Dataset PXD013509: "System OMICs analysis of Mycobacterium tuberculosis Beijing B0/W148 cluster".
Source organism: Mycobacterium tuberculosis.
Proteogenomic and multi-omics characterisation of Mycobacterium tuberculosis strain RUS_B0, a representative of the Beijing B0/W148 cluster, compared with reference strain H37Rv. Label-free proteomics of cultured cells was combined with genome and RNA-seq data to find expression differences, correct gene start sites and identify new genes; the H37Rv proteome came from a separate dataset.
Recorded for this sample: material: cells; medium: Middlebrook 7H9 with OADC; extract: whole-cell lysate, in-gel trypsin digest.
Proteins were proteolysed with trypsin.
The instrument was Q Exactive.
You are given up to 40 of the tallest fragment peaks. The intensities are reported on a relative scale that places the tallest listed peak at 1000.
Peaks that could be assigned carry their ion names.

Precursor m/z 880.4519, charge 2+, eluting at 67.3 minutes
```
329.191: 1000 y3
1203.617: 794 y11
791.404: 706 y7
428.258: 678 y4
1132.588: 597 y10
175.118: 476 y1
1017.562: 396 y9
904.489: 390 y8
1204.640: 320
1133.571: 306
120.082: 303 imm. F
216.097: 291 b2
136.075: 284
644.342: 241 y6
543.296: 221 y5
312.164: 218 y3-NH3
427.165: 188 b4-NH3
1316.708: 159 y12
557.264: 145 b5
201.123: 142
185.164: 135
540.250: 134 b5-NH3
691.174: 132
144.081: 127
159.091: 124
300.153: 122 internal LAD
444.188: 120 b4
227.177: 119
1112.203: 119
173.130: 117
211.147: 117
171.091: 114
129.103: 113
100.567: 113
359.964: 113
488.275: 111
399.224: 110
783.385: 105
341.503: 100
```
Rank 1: TNNNLADLIFTDVPGR, secure
Modified residues: none
Elemental formula: C76H122N22O26
Calculated monoisotopic mass: 1758.8901 Da
Precursor mass error: -0.5 ppm
Bond coverage: 12 of 15
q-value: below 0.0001
Protein's organism: Mycobacterium tuberculosis
Stretches of unproven order: T1-N2, P14-G15